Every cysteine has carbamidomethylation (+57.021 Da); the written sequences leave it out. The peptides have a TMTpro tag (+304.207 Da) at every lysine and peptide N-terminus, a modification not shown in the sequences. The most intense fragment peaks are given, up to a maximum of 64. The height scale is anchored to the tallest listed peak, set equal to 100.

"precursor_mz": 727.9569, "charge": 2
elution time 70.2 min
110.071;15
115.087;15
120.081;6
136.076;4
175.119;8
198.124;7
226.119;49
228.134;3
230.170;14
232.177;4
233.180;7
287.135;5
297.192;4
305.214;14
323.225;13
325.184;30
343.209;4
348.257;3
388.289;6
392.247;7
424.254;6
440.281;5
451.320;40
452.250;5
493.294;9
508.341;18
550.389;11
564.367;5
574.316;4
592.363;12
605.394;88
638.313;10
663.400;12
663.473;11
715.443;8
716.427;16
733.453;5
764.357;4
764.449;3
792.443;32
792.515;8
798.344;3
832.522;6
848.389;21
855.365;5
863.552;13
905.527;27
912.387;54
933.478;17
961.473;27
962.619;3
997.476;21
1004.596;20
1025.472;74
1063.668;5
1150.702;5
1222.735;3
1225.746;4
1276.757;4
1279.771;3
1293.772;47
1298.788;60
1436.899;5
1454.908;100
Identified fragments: 451.320 y1; 550.389 y2; 663.473 y3; 792.515 y4; 863.552 y5; 962.619 y6; 1063.668 y7; 392.247 b1; 493.294 b2; 592.363 b3; 663.400 b4; 792.443 b5; 905.527 b6; 1004.596 b7; 564.367 a3; 764.449 a5; 1454.908 parent; 305.214 tag ion
Best hit: STVAQ(+0.98)LVK [0.99]
Modifications: deamidation on Q5
Elemental formula: C53[13C]14H117N11[15N]4O19
Mass error: -0.6 ppm
Matched intensity: 31%
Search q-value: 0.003

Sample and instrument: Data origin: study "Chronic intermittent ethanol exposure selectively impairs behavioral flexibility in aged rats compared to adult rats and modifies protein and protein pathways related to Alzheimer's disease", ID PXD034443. The sample was sourced from Rattus norvegicus. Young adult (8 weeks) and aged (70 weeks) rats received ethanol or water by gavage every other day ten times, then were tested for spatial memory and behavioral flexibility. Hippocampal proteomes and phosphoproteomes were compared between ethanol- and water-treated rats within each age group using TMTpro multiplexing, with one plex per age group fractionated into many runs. The sample: material: hippocampus; time: young adult (8 weeks old at start); tmt mix: ethanol gavage and water gavage rats; fraction: 6. The enzyme used for digestion was trypsin. For these measurements the instrument was Q Exactive HF.